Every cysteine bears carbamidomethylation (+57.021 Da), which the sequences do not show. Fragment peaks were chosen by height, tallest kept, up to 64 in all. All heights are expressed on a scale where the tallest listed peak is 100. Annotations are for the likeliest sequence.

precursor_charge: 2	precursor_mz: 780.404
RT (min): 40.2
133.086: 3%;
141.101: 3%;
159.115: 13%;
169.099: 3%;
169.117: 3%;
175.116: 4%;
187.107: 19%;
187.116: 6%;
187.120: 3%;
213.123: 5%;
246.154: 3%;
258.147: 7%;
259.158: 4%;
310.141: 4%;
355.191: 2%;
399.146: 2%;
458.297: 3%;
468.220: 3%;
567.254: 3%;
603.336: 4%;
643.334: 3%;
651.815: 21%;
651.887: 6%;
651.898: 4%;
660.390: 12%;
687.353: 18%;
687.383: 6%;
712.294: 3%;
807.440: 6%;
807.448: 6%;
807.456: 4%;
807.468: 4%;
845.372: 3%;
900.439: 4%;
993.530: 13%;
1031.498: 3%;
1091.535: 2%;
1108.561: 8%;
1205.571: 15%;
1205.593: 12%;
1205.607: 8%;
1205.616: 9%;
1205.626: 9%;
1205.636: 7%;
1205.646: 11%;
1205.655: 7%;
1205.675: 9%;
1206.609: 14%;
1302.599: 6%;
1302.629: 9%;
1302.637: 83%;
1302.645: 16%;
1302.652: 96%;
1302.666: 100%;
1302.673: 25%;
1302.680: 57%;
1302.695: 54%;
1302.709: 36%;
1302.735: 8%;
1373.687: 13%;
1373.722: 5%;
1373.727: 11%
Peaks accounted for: 1302.666 is y11, 187.107 is b2, 687.353 is y12++, 1373.687 is y12, 993.530 is y8, 159.115 is a2, 660.390 is y6, 1205.616 is y10, 1108.561 is y9, 258.147 is b3, 175.116 is y1, 310.141 is internal-PPD, 900.439 is b8, 807.456 is y7, 246.154 is y2, 643.334 is y11-NH3++, 169.099 is b2-H2O, 355.191 is b4, 1091.535 is y9-NH3
Leading candidate: SVAPPDWFAMLVAR [confident, 99%]
Cleavages seen: 9 of 13; Stretches of unproven order: S1-V2, A9-V12

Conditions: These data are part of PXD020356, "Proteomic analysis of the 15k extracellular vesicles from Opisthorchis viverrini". Sample source (organism): Opisthorchis viverrini. The sample: material: extracellular vesicles pelleting at 15,000 g (microvesicles); extract: EV cargo (luminal) proteins. The peptides result from digestion with trypsin. The spectra were recorded on TripleTOF 6600.